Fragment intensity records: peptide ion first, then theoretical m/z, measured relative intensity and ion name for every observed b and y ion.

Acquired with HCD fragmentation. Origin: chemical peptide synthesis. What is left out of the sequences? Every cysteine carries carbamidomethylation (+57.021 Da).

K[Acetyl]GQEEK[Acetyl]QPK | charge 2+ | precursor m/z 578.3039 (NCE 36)
147.113	17	y1
228.134	100	b2
244.166	95	y2
356.193	83	b3
372.224	12	y3
485.235	35	b4
542.330	32	y4
614.278	34	b5
671.372	32	y5
784.384	3	b6
800.415	42	y6
912.442	7	b7
928.473	20	y7
985.495	75	y8

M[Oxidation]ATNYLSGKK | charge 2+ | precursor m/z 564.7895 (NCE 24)
147.113	24	y1
219.080	78	b2
275.208	3	y2
320.127	13	b3
332.229	12	y3
419.261	32	y4
434.170	6	b4
455.753	12	y8^2
532.345	20	y5
597.234	12	b5
695.409	21	y6
710.318	6	b6
797.350	4	b7
809.452	50	y7
854.371	2	b8
910.499	100	y8
981.536	20	y9
982.466	6	b9

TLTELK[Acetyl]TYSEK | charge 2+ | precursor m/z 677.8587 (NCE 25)
147.113	18	y1
215.139	78	b2
316.187	4	b3
363.187	10	y3
455.748	2	y7^2
526.251	10	y4
558.313	3	b5
570.793	35	y9^2
627.298	21	y5
728.419	3	b6
797.404	19	y6
910.488	18	y7
1039.531	15	y8
1140.578	100	y9
1208.604	8	b10

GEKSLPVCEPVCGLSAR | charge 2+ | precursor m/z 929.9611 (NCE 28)
175.119	2	y1
315.166	7	b3
333.188	2	y3
402.198	8	b4
503.294	3	y5
515.282	40	b5
663.324	3	y6
672.824	9	y12^2
711.404	4	b7
729.366	6	y13^2
836.929	13	y15^2
859.445	18	y8
871.434	2	b8
988.488	7	y9
1000.477	5	b9
1148.519	13	y10
1247.587	4	y11
1344.640	100	y12
1457.724	6	y13
1544.756	7	y14

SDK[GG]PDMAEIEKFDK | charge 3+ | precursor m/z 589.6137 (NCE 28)
147.113	5	y1
203.066	6	b2
262.140	3	y2
269.155	1	y4^2
390.219	6	y6^2
394.666	1	b6^2
409.208	5	y3
430.184	2	b7^2
445.204	33	b3
454.740	4	y7^2
490.258	4	y8^2
494.706	1	b8^2
537.303	6	y4
555.779	7	y9^2
613.292	4	y10^2
657.284	7	b5
661.818	100	y11^2
666.346	15	y5
779.430	14	y6
782.887	17	y12^2
788.324	6	b6
810.864	2	b13^2
840.401	2	y13^2
859.361	5	b7
908.472	11	y7
979.509	7	y8
988.404	7	b8
1110.550	3	y9
1225.577	3	y10
1322.630	2	y11

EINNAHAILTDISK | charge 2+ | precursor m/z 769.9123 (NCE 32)
147.113	36	y1
234.145	100	y2
243.134	12	b2
347.229	40	y3
357.177	9	b3
462.256	18	y4
471.220	8	b4
488.764	2	b9^2
499.287	21	y9^2
534.806	6	y10^2
542.257	20	b5
563.304	27	y5
591.828	9	y11^2
596.801	7	b11^2
648.849	44	y12^2
676.388	39	y6
679.316	30	b6
696.859	3	b13^2
705.391	11	y13^2
750.353	43	b7
789.472	33	y7
860.509	57	y8
863.437	39	b8
976.521	19	b9
997.568	60	y9
1068.605	17	y10
1077.569	3	b10
1182.648	10	y11
1192.596	49	b11
1296.691	12	y12
1305.680	12	b12
1392.712	5	b13